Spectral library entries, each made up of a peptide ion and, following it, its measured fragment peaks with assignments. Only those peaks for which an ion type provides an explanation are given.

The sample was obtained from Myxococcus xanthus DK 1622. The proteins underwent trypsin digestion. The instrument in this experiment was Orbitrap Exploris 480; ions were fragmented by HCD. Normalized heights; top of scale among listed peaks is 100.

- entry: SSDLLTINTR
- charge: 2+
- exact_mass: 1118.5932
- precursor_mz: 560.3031
|peak_mz|RelativeIntensity|ion|
|---:|---:|---:|
|272.088|31|b3-H2O|
|276.167|3|y2|
|290.098|60|b3|
|316.150|4|internal SDL|
|373.184|3|y3-NH3|
|375.188|14|a4|
|385.173|5|b4-H2O|
|390.209|12|y3|
|403.183|20|b4|
|488.270|5|a5|
|503.294|22|y4|
|516.265|5|b5|
|587.321|4|y5-NH3|
|604.342|100|y5|
|699.416|6|y6-H2O|
|717.426|74|y6|
|830.509|17|y7|
|945.536|20|y8|
Conf.: very high, 99%